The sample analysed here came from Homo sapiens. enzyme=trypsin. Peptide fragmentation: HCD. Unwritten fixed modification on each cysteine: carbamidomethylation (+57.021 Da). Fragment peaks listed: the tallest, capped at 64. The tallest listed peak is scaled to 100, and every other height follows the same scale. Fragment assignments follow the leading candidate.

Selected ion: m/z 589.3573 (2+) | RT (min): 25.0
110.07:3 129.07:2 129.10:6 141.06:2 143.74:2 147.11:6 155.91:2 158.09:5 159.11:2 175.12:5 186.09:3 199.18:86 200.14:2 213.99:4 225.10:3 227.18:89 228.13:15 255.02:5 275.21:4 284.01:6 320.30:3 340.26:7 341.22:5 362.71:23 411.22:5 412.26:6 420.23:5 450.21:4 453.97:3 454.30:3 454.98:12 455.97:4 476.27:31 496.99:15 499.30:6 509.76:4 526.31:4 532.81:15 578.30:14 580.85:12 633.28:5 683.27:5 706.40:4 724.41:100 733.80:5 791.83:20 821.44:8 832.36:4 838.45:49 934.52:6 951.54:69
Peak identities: Imm-H 110.07, y1-H2O+ 129.10, y1+ 147.11, a2+ 199.18, int. LN-CO 200.14, int. SH 225.10, b2+ 227.18, int. LN 228.13, y2+ 275.21, b3+ 340.26, int. LLN 341.22, y6++ 362.71, y7-NH3++ 411.22, y3+ 412.26, int. PQSH 450.21, b4+ 454.30, y8++ 476.27, y4+ 499.30, y9++ 532.81, int. PQSHK 578.30, y6-H2O+ 706.40, y6+ 724.41, y7+ 838.45, y8+ 951.54
First choice: ILLNPQSHKK
Confidence in the match: firm
Also possible: none
Modified residues: none | Theoretical neutral mass: 1176.6979 Da | Precursor mass error: +1.8 ppm | Share of listed intensity explained: 79% | Backbone bonds with an ion: 8 of 9 | Protein: Ceramide kinase-like protein (CERKL, Q49MI3) | Measured neutral mass: 1176.700 Da | Residues the ladder does not order: P5-Q6